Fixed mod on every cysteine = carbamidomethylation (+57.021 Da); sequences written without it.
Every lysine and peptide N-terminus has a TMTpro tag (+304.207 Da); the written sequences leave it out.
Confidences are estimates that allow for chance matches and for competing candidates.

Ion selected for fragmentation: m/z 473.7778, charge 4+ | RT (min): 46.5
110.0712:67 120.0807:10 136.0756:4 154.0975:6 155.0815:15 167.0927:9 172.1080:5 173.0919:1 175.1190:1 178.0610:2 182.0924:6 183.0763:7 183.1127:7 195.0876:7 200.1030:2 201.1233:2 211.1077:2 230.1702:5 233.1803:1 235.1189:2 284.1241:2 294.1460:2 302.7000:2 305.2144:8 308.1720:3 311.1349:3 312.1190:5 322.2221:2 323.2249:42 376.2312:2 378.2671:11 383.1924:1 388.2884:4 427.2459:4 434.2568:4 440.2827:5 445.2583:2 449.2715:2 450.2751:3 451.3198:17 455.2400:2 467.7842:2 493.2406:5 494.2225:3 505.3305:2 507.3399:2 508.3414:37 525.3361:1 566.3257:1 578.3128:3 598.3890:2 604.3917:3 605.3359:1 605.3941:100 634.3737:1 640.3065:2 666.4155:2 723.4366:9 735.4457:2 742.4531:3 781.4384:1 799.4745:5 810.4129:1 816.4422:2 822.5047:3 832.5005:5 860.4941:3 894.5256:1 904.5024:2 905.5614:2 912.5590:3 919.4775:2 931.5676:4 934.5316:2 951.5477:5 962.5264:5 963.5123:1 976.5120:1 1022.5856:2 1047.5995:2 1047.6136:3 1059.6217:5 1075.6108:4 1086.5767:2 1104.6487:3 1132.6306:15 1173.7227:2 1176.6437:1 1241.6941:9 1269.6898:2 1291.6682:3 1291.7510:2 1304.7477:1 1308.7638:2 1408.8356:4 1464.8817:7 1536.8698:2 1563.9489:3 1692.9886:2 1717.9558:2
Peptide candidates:
1) QAEVTFLGHPGK (99%)
Mods: only the fixed ones
Calculated monoisotopic mass: 1891.0813 Da
Explained intensity: 56%
Protein: Nidogen 1 (Nid1, F1LM84)
Position in protein: 518-529
Protein's organism: Rattus norvegicus
Neutral mass: 1891.082 Da
Stretches of unproven order: Q1-T5
Assignments:
y1	451.32
y2	508.34
y3	605.39
y4	742.45
y5	799.47
y6	912.56
y7	1059.62
b5-NH3	816.44
b6-H2O	962.53
b6-NH3	963.51
b7-H2O	1075.61
b8-H2O	1132.63
b9-H2O	1269.69
internal PG	155.08
internal GH-CO	167.09
internal VT-H2O	183.11
internal GH	195.09
internal VT	201.12
internal HP	235.12
internal LGH	308.17
internal FLGH	455.24
imm(H)	110.07
imm(F)	120.08
intact tag	305.21

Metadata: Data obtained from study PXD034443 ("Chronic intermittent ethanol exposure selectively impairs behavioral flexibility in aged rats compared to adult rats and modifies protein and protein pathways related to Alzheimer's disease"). Species: Rattus norvegicus. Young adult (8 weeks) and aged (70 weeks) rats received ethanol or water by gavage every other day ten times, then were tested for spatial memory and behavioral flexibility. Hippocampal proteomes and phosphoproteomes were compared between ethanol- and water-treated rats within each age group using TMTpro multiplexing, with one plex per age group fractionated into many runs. Conditions of this sample: material: hippocampus; time: young adult (8 weeks old at start); tmt mix: ethanol gavage and water gavage rats; fraction: 9. Peptides were generated by digestion with trypsin. Source instrument: Q Exactive HF.